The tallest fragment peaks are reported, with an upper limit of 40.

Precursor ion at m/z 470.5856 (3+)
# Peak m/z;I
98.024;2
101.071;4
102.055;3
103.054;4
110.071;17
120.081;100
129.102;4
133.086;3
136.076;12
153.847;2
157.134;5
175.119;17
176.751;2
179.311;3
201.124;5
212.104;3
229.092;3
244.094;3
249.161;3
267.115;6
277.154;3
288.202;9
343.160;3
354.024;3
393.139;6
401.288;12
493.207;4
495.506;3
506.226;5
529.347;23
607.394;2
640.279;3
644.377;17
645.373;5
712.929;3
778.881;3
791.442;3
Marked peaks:
m/z 175.119: y1
m/z 288.202: y2
m/z 401.288: y3
m/z 529.347: y5
m/z 644.377: y6
m/z 791.442: y7
m/z 277.154: b2
m/z 506.226: b4
m/z 249.161: a2
m/z 244.094: int(DGA)
m/z 343.160: int(NDL)
m/z 393.139: int(YND)
m/z 120.081: F immonium
m/z 136.076: Y immonium
m/z 645.373: y6 13C
Proposed peptide: LYNDLFDGAIIR
Confidence: 50%
Not ruled out: LYNDLFDGALIR, probability 50%
I/L variants: identical fragment masses.
Measured neutral mass: 1408.735 Da

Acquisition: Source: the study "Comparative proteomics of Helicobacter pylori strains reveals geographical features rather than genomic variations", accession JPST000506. Peptides were produced with trypsin as the protease.